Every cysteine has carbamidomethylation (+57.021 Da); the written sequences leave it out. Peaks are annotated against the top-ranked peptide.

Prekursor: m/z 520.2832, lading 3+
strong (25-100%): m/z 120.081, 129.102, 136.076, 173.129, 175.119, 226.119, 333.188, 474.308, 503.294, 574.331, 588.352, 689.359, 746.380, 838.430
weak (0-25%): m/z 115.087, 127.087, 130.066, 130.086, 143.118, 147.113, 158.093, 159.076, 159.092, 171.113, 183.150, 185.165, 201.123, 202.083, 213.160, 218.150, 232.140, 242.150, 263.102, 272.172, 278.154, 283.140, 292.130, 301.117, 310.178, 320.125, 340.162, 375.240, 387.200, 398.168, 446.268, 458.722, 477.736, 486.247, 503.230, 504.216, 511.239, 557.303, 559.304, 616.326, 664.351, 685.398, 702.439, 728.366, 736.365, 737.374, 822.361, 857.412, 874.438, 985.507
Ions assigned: 503.294 (y5), 746.380 (y8), 588.352 (b6), 574.331 (y6), 333.188 (y3), 474.308 (b4), 175.119 (y1), 226.119 (int. PQ), 689.359 (y7), 120.081 (Imm-F), 446.268 (y4), 375.240 (b3), 477.736 (y10-NH3 2+), 143.118 (int. GL-CO), 486.247 (y10 2+), 232.140 (y2), 857.412 (y9-NH3), 557.303 (y6-NH3), 874.438 (y9), 159.076 (int. TG), 664.351 (b14 2+), 985.507 (b10), 171.113 (int. GL), 340.162 (int. GGPQ), 242.150 (int. AGL), 398.168 (int. PQGD), 728.366 (y8-H2O), 158.093 (y1-NH3), 283.140 (int. GPQ), 301.117 (int. QGD), 685.398 (b7)
Leading candidate: KFVVGGPQGDAGLTGR [0.99]
Molecular formula: C68H111N21O21; Bonds covered: 12 of 15; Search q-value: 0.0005; Measured neutral mass: 1557.828 Da

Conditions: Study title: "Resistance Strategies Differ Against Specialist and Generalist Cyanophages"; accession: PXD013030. Sample details: organism: Synechococcus; treatment: cyanophage infection. Proteolytic enzyme: trypsin. Precursors were fragmented using HCD; instrument: Q Exactive.